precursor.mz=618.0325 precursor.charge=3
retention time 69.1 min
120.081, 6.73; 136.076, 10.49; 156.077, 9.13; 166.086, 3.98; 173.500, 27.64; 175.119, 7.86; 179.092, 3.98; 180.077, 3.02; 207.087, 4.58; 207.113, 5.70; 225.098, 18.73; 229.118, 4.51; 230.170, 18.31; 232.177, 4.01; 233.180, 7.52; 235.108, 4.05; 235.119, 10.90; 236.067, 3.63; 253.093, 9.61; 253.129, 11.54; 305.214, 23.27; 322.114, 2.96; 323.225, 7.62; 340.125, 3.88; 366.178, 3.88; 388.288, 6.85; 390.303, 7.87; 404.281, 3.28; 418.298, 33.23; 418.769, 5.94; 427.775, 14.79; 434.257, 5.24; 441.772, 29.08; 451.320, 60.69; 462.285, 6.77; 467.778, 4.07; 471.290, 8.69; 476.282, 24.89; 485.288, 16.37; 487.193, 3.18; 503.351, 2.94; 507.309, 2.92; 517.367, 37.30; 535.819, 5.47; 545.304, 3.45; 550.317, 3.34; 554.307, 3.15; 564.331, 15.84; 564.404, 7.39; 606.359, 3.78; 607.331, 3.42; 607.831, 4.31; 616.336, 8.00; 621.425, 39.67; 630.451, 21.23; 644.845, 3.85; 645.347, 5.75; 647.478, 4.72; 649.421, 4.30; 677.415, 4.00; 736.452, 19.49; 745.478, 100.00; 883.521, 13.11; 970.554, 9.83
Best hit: [TMTpro]-LVLDHSFDGLK[TMTpro]
Probability: 0.99
PTMs: a TMTpro tag on the N-terminus and a TMTpro tag on K11
Explained intensity: 70%
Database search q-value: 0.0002
Protein match: Rho guanine nucleotide exchange factor 28 (Arhgef28, P0C6P5)
Species: Rattus norvegicus
Peak assignments:
* 120.081 = imm(F)
* 207.087 = HS-H2O internal
* 207.113 = SF-CO internal
* 225.098 = HS internal
* 229.118 = LD internal
* 235.108 = SF internal
* 253.093 = DH internal
* 305.214 = whole tag
* 322.114 = DHS-H2O internal
* 340.125 = DHS internal
* 366.178 = LDH internal
* 390.303 = a1
* 418.298 = b1
* 441.772 = b5++
* 451.320 = y1
* 476.282 = b6-H2O++
* 485.288 = b6++
* 487.193 = DHSF internal
* 517.367 = b2
* 545.304 = y7-H2O++
* 554.307 = y7++
* 564.404 = y2
* 607.331 = b8-H2O++
* 607.831 = b8-H2O++ iso1
* 616.336 = b8++
* 621.425 = y3
* 630.451 = b3
* 644.845 = b9++
* 645.347 = b9++ iso1
* 736.452 = y4
* 745.478 = b4
* 883.521 = y5
* 970.554 = y6

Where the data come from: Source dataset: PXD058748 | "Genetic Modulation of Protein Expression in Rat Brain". The biological material was derived from Rattus norvegicus. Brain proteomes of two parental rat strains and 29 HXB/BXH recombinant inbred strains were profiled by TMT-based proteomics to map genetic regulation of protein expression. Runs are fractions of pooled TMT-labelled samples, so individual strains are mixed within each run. Sample conditions: material: whole brain. Digestion of the proteins employed trypsin. Spectra were acquired by HCD fragmentation; the instrument was Orbitrap Fusion.